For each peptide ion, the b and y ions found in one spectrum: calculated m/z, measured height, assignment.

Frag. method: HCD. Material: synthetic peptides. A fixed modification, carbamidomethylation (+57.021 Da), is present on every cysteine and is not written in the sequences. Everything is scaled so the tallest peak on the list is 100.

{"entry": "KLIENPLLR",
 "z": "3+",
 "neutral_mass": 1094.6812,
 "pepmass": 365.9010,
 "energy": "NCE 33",
 "peaks": [[288.203, 100, "y2"], [401.287, 80, "y3"], [498.340, 70, "y4"], [249.674, 48, "y4^2+"], [175.119, 44, "y1"], [355.270, 26, "b3"], [484.313, 15, "b4"], [598.356, 11, "b5"], [242.186, 7, "b2"], [612.383, 2, "y5"]]}

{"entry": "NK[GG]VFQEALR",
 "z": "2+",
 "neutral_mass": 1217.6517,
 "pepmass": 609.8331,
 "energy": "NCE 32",
 "peaks": [[862.478, 100, "y7"], [763.410, 90, "y6"], [357.188, 30, "b2"], [616.341, 19, "y5"], [456.257, 16, "b3"], [175.119, 11, "y1"], [488.283, 11, "y4"], [552.812, 10, "y8^2+"], [359.240, 9, "y3"], [288.203, 3, "y2"], [1104.616, 3, "y8"], [603.325, 2, "b4"]]}

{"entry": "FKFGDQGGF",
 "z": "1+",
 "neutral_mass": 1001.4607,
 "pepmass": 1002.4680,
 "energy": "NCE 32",
 "peaks": [[595.287, 100, "b5"], [276.171, 96, "b2"], [727.305, 93, "y7"], [423.239, 78, "b3"], [855.400, 73, "y8"], [723.346, 53, "b6"], [408.188, 34, "y4"], [837.389, 34, "b8"], [580.236, 28, "y6"], [480.261, 27, "b4"], [780.367, 24, "b7"], [223.108, 17, "y2"], [166.086, 13, "y1"]]}

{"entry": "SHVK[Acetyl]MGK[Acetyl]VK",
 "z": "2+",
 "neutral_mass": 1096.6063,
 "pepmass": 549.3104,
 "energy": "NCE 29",
 "peaks": [[225.098, 100, "b2"], [873.523, 79, "y7"], [774.454, 58, "y6"], [324.167, 39, "b3"], [505.794, 31, "y8^2+"], [147.113, 29, "y1"], [604.349, 25, "y5"], [852.440, 19, "b7"], [473.308, 14, "y4"], [494.272, 14, "b4"], [951.508, 11, "b8"], [246.181, 9, "y2"], [426.723, 3, "b7^2+"], [416.287, 2, "y3"], [437.265, 2, "y7^2+"], [476.258, 2, "b8^2+"], [682.334, 2, "b6"]]}

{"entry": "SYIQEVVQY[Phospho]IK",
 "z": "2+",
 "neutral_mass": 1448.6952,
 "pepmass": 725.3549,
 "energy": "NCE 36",
 "peaks": [[251.103, 100, "b2"], [730.354, 76, "y5"], [503.227, 60, "y3"], [829.422, 40, "y6"], [631.285, 38, "y4"], [958.465, 27, "y7"], [147.113, 15, "y1"], [364.187, 15, "b3"], [260.197, 9, "y2"], [1199.607, 9, "y9"], [621.288, 6, "b5"], [492.245, 4, "b4"], [720.356, 2, "b6"], [1086.523, 2, "y8"]]}

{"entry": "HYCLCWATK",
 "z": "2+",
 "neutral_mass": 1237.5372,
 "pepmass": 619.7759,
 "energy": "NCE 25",
 "peaks": [[938.422, 100, "y7"], [301.130, 94, "b2"], [1101.486, 69, "y8"], [248.160, 34, "y2"], [991.391, 26, "b7"], [147.113, 21, "y1"], [734.275, 17, "b5"], [319.198, 15, "y3"], [778.392, 15, "y6"], [551.246, 14, "y8^2+"], [665.308, 13, "y5"], [920.354, 11, "b6"], [1092.439, 11, "b8"], [505.277, 9, "y4"], [546.723, 8, "b8^2+"], [461.160, 7, "b3"], [574.244, 7, "b4"], [460.681, 6, "b6^2+"], [496.199, 6, "b7^2+"]]}

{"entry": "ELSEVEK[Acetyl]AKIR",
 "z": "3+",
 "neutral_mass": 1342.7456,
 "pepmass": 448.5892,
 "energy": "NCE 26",
 "peaks": [[551.317, 100, "y9^2+"], [443.279, 85, "y7^2+"], [507.801, 27, "y8^2+"], [393.745, 26, "y6^2+"], [487.335, 11, "y4"], [786.483, 11, "y6"], [657.441, 10, "y5"], [329.224, 9, "y5^2+"], [885.552, 6, "y7"], [416.298, 5, "y3"], [175.119, 4, "y1"], [243.134, 4, "b2"], [288.203, 4, "y2"], [607.859, 4, "y10^2+"], [244.171, 1, "y4^2+"]]}

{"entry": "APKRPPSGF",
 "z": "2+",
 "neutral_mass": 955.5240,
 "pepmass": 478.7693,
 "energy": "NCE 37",
 "peaks": [[443.251, 100, "y8^2+"], [788.441, 100, "y7"], [660.346, 53, "y6"], [504.245, 43, "y5"], [885.494, 32, "y8"], [166.086, 23, "y1"], [223.108, 13, "y2"], [169.097, 9, "b2"], [407.193, 8, "y4"], [453.293, 8, "b4"], [394.724, 5, "y7^2+"], [791.452, 5, "b8"], [275.677, 2, "b5^2+"], [367.719, 2, "b7^2+"], [734.431, 2, "b7"], [297.192, 1, "b3"], [310.140, 1, "y3"], [550.346, 1, "b5"]]}

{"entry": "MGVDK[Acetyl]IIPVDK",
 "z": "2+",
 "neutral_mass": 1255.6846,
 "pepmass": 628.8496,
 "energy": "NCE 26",
 "peaks": [[458.261, 100, "y4"], [969.562, 30, "y8"], [571.345, 28, "y5"], [684.429, 23, "y6"], [686.354, 19, "b6"], [799.438, 19, "b7"], [189.069, 15, "b2"], [854.535, 13, "y7"], [1125.651, 12, "y10"], [262.140, 11, "y2"], [573.270, 10, "b5"], [288.138, 9, "b3"], [403.165, 8, "b4"], [534.819, 8, "y9^2+"], [485.284, 7, "y8^2+"], [147.113, 4, "y1"], [1068.630, 4, "y9"], [361.208, 3, "y3"], [427.771, 3, "y7^2+"], [563.329, 3, "y10^2+"], [995.559, 2, "b9"], [1110.586, 1, "b10"]]}

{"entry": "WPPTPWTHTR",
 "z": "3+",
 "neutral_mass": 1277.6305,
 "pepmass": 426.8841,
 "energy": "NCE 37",
 "peaks": [[797.405, 100, "y6"], [514.273, 77, "y4"], [700.353, 54, "y5"], [399.206, 53, "y6^2+"], [413.226, 35, "y3"], [175.119, 22, "y1"], [284.139, 20, "b2"], [276.167, 19, "y2"], [995.506, 16, "y8"], [898.453, 14, "y7"], [207.116, 8, "y3^2+"], [449.730, 8, "y7^2+"], [350.680, 5, "y5^2+"], [546.783, 5, "y9^2+"], [498.257, 4, "y8^2+"], [257.640, 2, "y4^2+"], [482.240, 2, "b4"], [579.293, 1, "b5"]]}

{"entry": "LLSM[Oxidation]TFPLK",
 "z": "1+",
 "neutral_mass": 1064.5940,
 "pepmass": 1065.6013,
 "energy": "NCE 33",
 "peaks": [[357.250, 100, "y3"], [504.318, 32, "y4"], [147.113, 13, "y1"], [605.366, 11, "y5"], [260.197, 9, "y2"], [314.207, 8, "b3"], [227.175, 7, "b2"], [562.291, 5, "b5"], [839.433, 5, "y7"], [709.359, 4, "b6"], [461.243, 2, "b4"], [752.401, 2, "y6"], [806.412, 1, "b7"]]}

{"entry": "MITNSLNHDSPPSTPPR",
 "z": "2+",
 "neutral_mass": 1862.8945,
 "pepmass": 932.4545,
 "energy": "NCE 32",
 "peaks": [[838.442, 100, "y8"], [751.410, 89, "y7"], [369.224, 76, "y3"], [953.469, 46, "y9"], [1204.571, 44, "y11"], [1090.528, 39, "y10"], [1026.467, 28, "b9"], [1113.499, 21, "b10"], [245.132, 19, "b2"], [545.767, 18, "y10^2+"], [810.392, 18, "y15^2+"], [175.119, 13, "y1"], [547.254, 13, "b5"], [654.357, 13, "y6"], [602.789, 12, "y11^2+"], [759.868, 12, "y14^2+"], [272.172, 10, "y2"], [1317.655, 10, "y12"]]}

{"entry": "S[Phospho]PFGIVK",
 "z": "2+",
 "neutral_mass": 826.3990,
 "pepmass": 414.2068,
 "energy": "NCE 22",
 "peaks": [[330.708, 100, "y6^2+"], [563.355, 70, "y5"], [660.408, 61, "y6"], [416.287, 53, "y4"], [147.113, 19, "y1"], [246.181, 12, "y2"], [265.058, 4, "b2"], [412.127, 4, "b3"], [282.181, 2, "y5^2+"], [359.265, 2, "y3"]]}